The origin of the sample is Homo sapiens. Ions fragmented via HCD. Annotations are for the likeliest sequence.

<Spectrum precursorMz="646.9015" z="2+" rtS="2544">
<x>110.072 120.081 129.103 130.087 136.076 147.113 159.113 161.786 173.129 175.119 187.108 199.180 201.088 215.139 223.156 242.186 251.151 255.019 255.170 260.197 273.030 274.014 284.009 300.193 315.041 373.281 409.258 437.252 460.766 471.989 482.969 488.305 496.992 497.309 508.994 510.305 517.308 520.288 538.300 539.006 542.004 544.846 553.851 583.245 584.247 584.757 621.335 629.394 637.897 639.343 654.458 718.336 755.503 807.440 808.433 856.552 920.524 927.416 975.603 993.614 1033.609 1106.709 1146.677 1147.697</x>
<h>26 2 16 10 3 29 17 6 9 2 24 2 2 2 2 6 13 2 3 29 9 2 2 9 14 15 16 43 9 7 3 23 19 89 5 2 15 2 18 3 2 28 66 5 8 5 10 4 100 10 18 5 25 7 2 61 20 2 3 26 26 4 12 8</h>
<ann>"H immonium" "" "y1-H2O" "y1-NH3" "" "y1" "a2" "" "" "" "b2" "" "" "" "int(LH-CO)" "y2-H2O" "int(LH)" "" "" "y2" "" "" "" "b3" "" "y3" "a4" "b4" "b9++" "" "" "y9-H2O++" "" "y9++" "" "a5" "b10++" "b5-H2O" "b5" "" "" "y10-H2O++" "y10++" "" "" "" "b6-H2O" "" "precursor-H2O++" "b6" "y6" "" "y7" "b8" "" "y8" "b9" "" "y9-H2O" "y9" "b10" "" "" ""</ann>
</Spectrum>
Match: SVLHTTPAILLK
Match probability: 0.99
Theoretical neutral mass: 1291.7864 Da
Error: +1.6 ppm
Share of listed intensity explained: 84%
From protein: Polypeptide N-acetylgalactosaminyltransferase 6 (GALNT6, Q8NCL4)
Residues: 199-210
Precursor neutral mass: 1291.788 Da